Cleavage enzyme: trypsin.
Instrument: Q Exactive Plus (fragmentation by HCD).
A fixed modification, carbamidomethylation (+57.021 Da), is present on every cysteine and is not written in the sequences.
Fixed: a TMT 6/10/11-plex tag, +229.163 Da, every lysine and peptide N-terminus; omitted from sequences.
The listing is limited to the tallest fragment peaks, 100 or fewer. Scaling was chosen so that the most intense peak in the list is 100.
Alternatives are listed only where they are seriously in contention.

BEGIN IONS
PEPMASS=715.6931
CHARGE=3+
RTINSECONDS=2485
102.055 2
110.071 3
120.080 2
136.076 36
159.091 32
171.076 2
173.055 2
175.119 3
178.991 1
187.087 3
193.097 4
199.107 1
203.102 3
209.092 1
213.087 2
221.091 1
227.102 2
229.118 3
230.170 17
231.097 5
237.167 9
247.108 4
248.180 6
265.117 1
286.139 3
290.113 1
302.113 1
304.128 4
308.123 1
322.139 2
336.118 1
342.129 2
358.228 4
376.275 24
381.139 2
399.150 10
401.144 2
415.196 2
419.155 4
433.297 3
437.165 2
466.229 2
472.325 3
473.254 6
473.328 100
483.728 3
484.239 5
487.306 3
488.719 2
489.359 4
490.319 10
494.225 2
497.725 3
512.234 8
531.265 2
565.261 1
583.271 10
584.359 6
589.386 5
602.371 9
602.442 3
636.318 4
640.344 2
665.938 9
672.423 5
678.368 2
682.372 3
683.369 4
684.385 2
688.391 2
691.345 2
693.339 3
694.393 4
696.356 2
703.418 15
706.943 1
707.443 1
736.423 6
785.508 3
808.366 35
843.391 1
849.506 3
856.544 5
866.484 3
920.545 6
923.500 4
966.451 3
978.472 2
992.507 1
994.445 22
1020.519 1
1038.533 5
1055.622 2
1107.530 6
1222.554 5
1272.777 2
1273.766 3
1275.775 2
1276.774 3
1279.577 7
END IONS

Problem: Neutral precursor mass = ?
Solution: 2144.057 Da = 3 × (m/z − 1.00728).

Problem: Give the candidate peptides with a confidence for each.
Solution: QDYGDWIDGYTEPK [99%]

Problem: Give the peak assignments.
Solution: immonium E at 102.055; immonium Y at 136.076; immonium W at 159.091; int(GD) at 173.055; int(YG-CO) at 193.097; int(EP-CO) at 199.107; int(TE-CO) at 203.102; int(EP-H2O) at 209.092; int(TE-H2O) at 213.087; int(YG) at 221.091; int(EP) at 227.102; int(ID) at 229.118; cleaved tag at 230.170; int(TE) at 231.097; y2++ at 237.167; int(YT-H2O) at 247.108; int(YT) at 265.117; int(IDG) at 286.139; int(DW) at 302.113; int(GYT-H2O) at 304.128; int(GYT) at 322.139; int(DYG) at 336.118; b1 at 358.228; y1 at 376.275; int(DWI) at 415.196; int(DGYT) at 437.165; b2 at 473.254; y2 at 473.328; y3-H2O at 584.359; y3 at 602.371; b3 at 636.318; b4 at 693.339; y4 at 703.418; b5 at 808.366; y5 at 866.484; y6 at 923.500; a6 at 966.451; b6 at 994.445; y7-H2O at 1020.519; y7 at 1038.533; b7 at 1107.530; b8 at 1222.554; b9 at 1279.577